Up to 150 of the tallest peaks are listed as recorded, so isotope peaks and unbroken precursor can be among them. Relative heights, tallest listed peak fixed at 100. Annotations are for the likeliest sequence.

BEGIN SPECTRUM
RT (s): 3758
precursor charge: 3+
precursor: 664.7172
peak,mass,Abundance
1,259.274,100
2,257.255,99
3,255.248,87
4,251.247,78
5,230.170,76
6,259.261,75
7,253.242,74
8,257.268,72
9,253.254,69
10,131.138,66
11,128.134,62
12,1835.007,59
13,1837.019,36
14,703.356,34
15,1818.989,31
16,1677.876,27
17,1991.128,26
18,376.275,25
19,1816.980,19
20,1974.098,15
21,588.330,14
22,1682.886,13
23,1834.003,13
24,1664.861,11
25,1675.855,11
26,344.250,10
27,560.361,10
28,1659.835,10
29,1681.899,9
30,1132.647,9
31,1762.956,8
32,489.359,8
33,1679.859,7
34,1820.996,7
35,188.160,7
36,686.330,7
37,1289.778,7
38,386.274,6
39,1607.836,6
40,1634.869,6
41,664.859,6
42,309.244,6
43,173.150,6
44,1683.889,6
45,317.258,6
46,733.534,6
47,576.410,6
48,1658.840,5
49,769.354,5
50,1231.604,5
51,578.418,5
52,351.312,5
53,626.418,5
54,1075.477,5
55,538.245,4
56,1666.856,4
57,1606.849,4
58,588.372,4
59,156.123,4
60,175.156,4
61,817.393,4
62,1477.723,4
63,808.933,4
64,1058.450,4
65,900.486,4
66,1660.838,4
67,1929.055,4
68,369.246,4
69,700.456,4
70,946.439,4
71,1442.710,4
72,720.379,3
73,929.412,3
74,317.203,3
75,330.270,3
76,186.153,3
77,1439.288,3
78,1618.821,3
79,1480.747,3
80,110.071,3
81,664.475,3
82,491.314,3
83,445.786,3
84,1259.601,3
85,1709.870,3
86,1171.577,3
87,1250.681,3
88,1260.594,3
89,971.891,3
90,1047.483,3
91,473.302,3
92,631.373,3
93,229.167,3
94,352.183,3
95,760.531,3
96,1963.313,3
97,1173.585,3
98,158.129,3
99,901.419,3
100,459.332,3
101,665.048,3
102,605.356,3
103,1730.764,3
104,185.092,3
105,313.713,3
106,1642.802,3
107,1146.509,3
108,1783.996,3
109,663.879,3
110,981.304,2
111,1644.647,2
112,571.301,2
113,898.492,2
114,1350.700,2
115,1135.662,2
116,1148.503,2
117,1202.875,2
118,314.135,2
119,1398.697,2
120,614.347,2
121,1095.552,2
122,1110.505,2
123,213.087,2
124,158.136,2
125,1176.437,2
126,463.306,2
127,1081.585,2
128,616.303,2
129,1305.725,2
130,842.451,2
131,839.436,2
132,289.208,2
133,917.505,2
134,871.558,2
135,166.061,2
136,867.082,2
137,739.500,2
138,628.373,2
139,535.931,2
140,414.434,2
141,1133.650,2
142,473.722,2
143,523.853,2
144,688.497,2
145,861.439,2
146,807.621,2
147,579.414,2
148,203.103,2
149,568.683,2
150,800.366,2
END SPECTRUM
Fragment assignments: [(376.275, "y1 +K[TMT6plex]"), (733.534, "y2 +K[TMT6plex]"), (459.332, "y4 2+ +AL"), (523.853, "y5 2+ +E"), (588.372, "y6 2+ +E"), (1289.778, "y7 +N"), (1606.849, "y10 +SDD"), (386.274, "b1 +[TMT6plex]-R"), (473.302, "b2 +S"), (588.330, "b3 +D"), (703.356, "b4 +D"), (352.183, "b4 2+"), (817.393, "b5 +N"), (946.439, "b6 +E"), (473.722, "b6 2+"), (1075.477, "b7 +E"), (538.245, "b7 2+"), (1146.509, "b8 +A"), (1259.601, "b9 +L"), (808.933, "b10 2+ +K[TMT6plex]"), (571.301, "b3-NH3"), (686.330, "b4-NH3"), (800.366, "b5-NH3"), (929.412, "b6-NH3"), (1058.450, "b7-NH3"), (1047.483, "a7"), (1231.604, "a9"), (230.170, "cleaved tag"), (128.134, "reporter"), (131.138, "reporter"), (1260.594, "b9 isotope")]
Proposed peptide: [TMT6plex]-RSDDNEEALK[TMT6plex]K[TMT6plex] (90%)
Mods: a TMT 6/10/11-plex tag on the N-terminus, a TMT 6/10/11-plex tag on K10 and a TMT 6/10/11-plex tag on K11; Monoisotopic mass: 1991.1256 Da; Matched intensity: 23%; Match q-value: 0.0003; Measured neutral mass: 1991.130 Da

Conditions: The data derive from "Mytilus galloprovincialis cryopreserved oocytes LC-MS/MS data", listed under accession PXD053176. Sample organism: Mytilus galloprovincialis. Sample conditions: material: oocytes; multiplexed conditions: seawater control, DMSO 1.5 M, ethylene glycol 1.5 M, each cryoprotectant with flash freezing or monitored slow freezing; fraction: 3. The digesting enzyme was trypsin. The spectra were recorded on LTQ Orbitrap Elite.